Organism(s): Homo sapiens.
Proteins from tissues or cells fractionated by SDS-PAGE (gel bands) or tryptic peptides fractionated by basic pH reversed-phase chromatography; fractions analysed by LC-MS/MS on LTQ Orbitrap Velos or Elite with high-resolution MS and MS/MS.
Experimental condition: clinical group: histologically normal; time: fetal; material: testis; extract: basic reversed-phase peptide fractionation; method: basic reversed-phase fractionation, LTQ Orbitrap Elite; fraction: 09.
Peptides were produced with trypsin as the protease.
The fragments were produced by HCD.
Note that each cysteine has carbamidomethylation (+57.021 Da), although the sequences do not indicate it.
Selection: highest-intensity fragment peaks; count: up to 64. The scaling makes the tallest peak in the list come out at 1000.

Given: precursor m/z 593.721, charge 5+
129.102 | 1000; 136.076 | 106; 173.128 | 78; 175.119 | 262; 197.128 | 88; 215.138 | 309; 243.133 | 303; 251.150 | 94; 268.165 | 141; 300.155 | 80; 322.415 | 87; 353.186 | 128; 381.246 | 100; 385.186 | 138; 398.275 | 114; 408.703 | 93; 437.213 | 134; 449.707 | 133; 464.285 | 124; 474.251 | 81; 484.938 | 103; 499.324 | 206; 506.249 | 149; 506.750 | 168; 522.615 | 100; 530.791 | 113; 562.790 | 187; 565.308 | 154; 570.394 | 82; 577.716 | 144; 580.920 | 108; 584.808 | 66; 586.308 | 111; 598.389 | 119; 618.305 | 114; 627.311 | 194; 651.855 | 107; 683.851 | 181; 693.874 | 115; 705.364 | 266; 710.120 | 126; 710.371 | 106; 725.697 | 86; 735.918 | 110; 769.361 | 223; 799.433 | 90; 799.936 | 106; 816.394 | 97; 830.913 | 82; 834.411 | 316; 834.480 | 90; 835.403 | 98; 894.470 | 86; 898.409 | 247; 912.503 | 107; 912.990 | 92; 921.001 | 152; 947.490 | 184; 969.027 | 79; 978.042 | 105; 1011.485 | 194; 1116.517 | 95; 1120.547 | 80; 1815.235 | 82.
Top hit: KGVITVKDGKTLNDELEIIEGM[+15.9949]KFDR (strong, 90%)
Calculated monoisotopic mass: 2963.5638 Da | Intensity explained: 53% | Cleavages seen: 12 of 25 | Protein: 60 kDa heat shock protein, mitochondrial (HSPD1, P10809) | Protein's organism: Homo sapiens | Order not shown by the fragments: K1-I4, K7-E15, G21-M22, F24-D25
Peak labels:
175.119  y_1
268.165  b_3-NH3
300.155  internal IEG
353.186  y_6-CH4SO²⁺
381.246  b_4-NH3
385.186  y_6²⁺
398.275  b_4
437.213  y_3
449.707  y_7²⁺
474.251  y_8-CH4SO²⁺
499.324  b_5
506.249  y_8²⁺
506.750  y_8²⁺+i
530.791  y_9-CH4SO²⁺
562.790  y_9²⁺
565.308  y_4
570.394  a_6
580.920  precursor-CH4SO⁵⁺
598.389  b_6
618.305  y_10-H2O²⁺
627.311  y_10²⁺
651.855  y_11-CH4SO²⁺
683.851  y_11²⁺
705.364  y_6-CH4SO
769.361  y_6
799.936  b_15²⁺
834.411  y_7-CH4SO
898.409  y_7
921.001  b_17²⁺
947.490  y_8-CH4SO
969.027  b_18-NH3²⁺
1011.485  y_8